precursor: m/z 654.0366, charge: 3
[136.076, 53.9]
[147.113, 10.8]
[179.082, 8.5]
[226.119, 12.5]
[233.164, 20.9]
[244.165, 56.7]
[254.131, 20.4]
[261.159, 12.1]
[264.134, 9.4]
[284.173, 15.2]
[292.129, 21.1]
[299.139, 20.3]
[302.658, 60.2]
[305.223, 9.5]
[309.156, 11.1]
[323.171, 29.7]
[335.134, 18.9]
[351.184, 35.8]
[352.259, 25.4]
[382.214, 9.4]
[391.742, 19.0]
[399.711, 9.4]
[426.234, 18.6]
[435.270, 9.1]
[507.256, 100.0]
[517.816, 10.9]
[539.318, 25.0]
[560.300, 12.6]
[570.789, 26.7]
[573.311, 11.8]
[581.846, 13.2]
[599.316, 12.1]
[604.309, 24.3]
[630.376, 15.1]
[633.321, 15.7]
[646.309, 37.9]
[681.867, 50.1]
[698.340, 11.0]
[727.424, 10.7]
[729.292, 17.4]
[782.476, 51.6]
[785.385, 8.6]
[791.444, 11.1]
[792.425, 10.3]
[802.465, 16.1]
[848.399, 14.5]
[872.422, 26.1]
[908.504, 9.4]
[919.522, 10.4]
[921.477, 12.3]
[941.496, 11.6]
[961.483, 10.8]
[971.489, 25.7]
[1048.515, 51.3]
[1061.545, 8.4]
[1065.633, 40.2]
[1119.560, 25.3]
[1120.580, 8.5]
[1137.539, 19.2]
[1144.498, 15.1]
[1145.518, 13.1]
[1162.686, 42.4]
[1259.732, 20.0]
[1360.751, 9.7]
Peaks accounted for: y1 +K at 147.113; y2 +P at 244.165; y7 at 782.476; y7(2+) at 391.742; y10 +PSV at 1065.633; y11 +P at 1162.686; y11(2+) at 581.846; y12 +P at 1259.732; y12(2+) at 630.376; y14(2+) +PP at 727.424; b5 at 507.256; b6 +P at 604.309; b3-H2O at 264.134; b11-H2O at 1061.545; int(PPQ) at 323.171; int(VPQT) at 426.234; int(PQTVI) at 539.318
Leading candidate: PSPPQPPPPPSVPQTVIPK
Assignment confidence: 0.99
Mass error: +2.6 ppm | Cleavages seen: 8 of 18 | Order not fixed by the main ion series: P1-Q5, P10-V12, P13-I17

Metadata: Sample origin: Homo sapiens. Conditions of this sample: strain: U2OS; treatment: hydroxyurea; time: 24 h; extract: His10-SUMO-2 conjugate purification (denaturing). Proteolytic enzyme: trypsin. Precursors were fragmented using HCD.